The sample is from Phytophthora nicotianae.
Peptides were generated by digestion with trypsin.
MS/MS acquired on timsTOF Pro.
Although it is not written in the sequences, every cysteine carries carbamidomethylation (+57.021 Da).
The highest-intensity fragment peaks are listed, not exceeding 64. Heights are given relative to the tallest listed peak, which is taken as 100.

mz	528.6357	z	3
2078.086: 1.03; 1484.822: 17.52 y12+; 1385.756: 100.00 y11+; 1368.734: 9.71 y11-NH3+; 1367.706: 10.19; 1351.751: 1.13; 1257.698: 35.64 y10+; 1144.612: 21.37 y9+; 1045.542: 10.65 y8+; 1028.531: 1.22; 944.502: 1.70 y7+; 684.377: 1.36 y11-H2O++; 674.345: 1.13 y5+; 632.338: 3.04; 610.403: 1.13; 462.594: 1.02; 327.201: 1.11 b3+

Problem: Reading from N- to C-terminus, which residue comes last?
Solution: Arginine (R)

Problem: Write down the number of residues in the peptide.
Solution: 13 residues long.

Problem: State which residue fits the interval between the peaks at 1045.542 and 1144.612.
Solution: Between the peaks lies a gap of 99.070, matching valine (V), for which the residue mass is 99.068.

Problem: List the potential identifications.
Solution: VVQIVTNREELQR (confident)

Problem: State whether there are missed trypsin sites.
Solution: After R8; 1 in total.